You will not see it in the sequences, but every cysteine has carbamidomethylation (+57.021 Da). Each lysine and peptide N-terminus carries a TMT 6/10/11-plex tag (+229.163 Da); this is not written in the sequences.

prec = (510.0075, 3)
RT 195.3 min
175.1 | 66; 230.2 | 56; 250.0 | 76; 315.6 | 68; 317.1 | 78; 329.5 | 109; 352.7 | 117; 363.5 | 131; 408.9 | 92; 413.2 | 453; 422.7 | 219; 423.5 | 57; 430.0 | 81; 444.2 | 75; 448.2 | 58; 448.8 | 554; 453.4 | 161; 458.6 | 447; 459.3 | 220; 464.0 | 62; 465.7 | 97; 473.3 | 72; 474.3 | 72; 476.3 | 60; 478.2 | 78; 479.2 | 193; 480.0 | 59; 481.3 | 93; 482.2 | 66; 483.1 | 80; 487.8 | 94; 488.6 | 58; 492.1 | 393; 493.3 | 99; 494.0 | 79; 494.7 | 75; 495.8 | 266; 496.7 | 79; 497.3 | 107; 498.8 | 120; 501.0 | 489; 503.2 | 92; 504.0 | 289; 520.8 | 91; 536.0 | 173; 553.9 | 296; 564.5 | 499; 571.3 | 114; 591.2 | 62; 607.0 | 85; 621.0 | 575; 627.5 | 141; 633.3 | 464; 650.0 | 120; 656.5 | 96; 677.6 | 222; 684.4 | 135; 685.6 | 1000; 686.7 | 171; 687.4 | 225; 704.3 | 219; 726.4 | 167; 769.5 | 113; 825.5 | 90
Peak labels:
  621.0 b7 2+
  564.5 b6 2+
  504.0 p-H2O 3+
  677.6 b8 2+
  479.2 b4 2+
  536.0 b5 2+
  684.4 y6
  571.3 y5
  175.1 y1
Top hit: KAWLLGLLR
Match confidence: 99%
Mods: only the fixed ones; Molecular formula: C68[13C]8H128N16[15N]2O14; Monoisotopic mass: 1527.0066 Da; Mass error: -3.9 ppm; Explained intensity: 20%; Backbone bonds with an ion: 6 of 8; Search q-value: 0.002; Taxon: Rattus norvegicus; Stretches of unproven order: K1-W3

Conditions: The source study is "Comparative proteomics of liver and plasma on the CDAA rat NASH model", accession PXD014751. The specimen is from Rattus norvegicus. Sample conditions: strain: Han Wistar (RjHan:WI); time: 12 weeks on diet; diet: CDAA and CSAA animals mixed in one TMT plex. The protease used was trypsin. Spectra from Orbitrap Fusion Lumos, fragmentation method CID. Fragment masses are of low resolution, good to about 0.5 m/z.